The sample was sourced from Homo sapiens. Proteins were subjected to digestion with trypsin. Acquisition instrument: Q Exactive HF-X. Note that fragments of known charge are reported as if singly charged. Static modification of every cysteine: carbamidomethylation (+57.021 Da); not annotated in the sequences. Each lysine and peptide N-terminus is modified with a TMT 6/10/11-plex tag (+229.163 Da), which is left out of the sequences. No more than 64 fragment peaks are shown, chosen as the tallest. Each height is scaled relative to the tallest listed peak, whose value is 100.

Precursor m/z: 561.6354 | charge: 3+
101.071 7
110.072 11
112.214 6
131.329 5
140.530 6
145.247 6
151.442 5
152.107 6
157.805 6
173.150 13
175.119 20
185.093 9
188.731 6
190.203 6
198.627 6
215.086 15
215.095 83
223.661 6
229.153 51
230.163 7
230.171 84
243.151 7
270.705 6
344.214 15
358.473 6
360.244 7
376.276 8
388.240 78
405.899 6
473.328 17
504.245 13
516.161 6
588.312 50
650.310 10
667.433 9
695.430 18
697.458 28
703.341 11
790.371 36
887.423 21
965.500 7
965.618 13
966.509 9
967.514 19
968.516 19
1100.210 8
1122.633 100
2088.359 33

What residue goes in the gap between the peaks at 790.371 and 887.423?
The residue mass of proline (P) is 97.053, which matches the gap of 97.052.

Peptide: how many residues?
Peptide length = 14 residues.

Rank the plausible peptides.
GTPPLTPSDSPQTR
Posterior probability: 99%
Next best: none close

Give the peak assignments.
101.07 (imm Q), 175.12 (y1+), 230.17 (intact tag), 360.24 (a2+), 388.24 (b2+), 588.31 (y5+), 667.43 (a5+), 695.43 (b5+), 703.34 (y6+), 790.37 (y7+), 887.42 (y8+)